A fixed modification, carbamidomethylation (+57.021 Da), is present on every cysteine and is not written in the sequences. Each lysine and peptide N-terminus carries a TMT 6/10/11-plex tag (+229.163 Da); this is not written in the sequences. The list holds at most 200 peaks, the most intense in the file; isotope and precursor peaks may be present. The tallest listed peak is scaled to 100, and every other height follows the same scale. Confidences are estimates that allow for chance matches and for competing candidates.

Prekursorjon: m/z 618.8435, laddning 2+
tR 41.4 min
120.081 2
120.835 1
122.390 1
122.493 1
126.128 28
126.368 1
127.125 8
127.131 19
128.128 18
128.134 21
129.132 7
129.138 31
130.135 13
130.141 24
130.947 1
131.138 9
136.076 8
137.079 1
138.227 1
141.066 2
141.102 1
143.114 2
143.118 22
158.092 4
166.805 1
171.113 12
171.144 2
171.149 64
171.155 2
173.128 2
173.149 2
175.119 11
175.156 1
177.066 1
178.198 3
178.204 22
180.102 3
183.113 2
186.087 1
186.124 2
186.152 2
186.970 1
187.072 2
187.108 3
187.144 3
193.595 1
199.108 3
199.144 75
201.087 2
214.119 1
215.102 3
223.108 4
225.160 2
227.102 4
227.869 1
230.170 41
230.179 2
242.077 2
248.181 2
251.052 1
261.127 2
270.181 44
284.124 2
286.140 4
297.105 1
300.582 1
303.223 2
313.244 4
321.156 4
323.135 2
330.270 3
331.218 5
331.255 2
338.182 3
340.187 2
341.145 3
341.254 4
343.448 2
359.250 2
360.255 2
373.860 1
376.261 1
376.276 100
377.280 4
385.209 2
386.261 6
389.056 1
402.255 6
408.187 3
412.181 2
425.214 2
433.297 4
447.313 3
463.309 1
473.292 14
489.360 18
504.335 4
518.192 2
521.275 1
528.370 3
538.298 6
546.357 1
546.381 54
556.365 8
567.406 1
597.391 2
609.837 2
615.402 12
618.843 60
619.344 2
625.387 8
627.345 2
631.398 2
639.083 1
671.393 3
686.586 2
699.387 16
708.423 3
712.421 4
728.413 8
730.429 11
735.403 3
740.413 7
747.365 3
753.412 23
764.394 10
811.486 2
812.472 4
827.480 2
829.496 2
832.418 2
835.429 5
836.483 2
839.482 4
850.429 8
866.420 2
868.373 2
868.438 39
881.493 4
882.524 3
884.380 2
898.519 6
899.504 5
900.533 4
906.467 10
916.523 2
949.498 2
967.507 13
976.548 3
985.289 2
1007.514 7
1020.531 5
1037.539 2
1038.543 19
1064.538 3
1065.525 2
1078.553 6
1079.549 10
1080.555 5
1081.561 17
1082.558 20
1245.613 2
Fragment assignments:
* 175.119 = y1
* 338.182 = y2
* 425.214 = y3
* 538.298 = y4
* 764.394 = y6
* 835.429 = y7
* 906.467 = y8
* 331.218 = b1
* 402.255 = b2
* 473.292 = b3
* 699.387 = b5
* 812.472 = b6
* 899.504 = b7
* 158.092 = y1-NH3
* 321.156 = y2-NH3
* 408.187 = y3-NH3
* 521.275 = y4-NH3
* 747.365 = y6-NH3
* 881.493 = b7-H2O
* 303.223 = a1
* 671.393 = a5
* 609.837 = p-H2O 2+
* 618.843 = p 2+
* 136.076 = immonium Y
* 230.170 = whole tag
* 126.128 = reporter
* 127.125 = reporter
* 127.131 = reporter
* 128.128 = reporter
* 128.134 = reporter
* 129.132 = reporter
* 129.138 = reporter
* 130.135 = reporter
* 130.141 = reporter
* 131.138 = reporter
* 137.079 = immonium Y iso1
* 619.344 = p 2+ iso1
Candidates:
#1 TAAPELSYR 90%
Modifications: only the fixed ones | Elemental formula: C52[13C]4H90N13[15N]O17 | Bonds covered: 7 of 8 | Organism: Mus musculus | Order not shown by the fragments: P4-E5

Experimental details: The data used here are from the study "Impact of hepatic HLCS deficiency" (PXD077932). Species of origin: Mus musculus. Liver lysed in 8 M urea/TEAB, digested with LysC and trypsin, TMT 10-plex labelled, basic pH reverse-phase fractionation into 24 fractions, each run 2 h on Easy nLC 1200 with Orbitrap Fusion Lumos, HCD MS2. Conditions of this sample: run type: fraction series; material: liver; genotype: Hlcs floxed; time: 24 h fasted; tmt mix: eGFP-injected control and iCre-injected Hlcs liver knockout; fraction: 20. Proteolysis: trypsin. How were the spectra acquired? On Orbitrap Fusion Lumos, using HCD.